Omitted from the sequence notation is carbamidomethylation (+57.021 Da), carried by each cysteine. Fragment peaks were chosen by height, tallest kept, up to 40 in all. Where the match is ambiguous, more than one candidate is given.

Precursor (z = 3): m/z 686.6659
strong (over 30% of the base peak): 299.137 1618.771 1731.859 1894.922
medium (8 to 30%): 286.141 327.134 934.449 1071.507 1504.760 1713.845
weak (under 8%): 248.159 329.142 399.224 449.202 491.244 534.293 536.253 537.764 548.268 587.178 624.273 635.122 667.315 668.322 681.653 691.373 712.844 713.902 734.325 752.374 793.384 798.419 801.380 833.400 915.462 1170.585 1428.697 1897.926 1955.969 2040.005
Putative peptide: YYLN[+0.9840]GLYVHTVNEGGETK
Chance of being right: 99%
PTMs: deamidation on N4
Formula: C93H136N22O31
Bond coverage: 12 of 17
From protein: Beta sliding clamp (dnaN, B8GXP6)
Protein's organism: Caulobacter vibrioides
Measured neutral mass: 2056.976 Da
Residues whose order the peaks leave open: G5-L6, N12-E13, G14-E16, T17-K18
Peak annotations:
  248.159 y2
  491.244 y5
  734.325 y7
  833.400 y8
  934.449 y9
  1071.507 y10
  536.253 y10++
  1170.585 y11
  667.315 y12++
  752.374 y14++
  1618.771 y15
  1731.859 y16
  1894.922 y17
  327.134 b2
  1428.697 y13-H2O
  801.380 y15-NH3++
  1713.845 y16-H2O
  299.137 a2
  286.141 LN[+0.9840]G internal
  399.224 LN[+0.9840]GL internal
  449.202 YLN[+0.9840]G internal

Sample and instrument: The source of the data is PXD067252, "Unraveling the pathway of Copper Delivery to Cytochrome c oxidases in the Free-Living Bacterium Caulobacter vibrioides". Taxonomy: Caulobacter vibrioides NA1000. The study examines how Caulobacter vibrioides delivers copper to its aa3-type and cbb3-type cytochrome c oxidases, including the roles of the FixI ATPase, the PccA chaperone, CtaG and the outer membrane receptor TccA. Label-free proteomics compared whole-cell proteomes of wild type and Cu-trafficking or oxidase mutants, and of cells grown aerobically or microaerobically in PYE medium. The enzyme used for digestion was trypsin. Run on timsTOF Pro.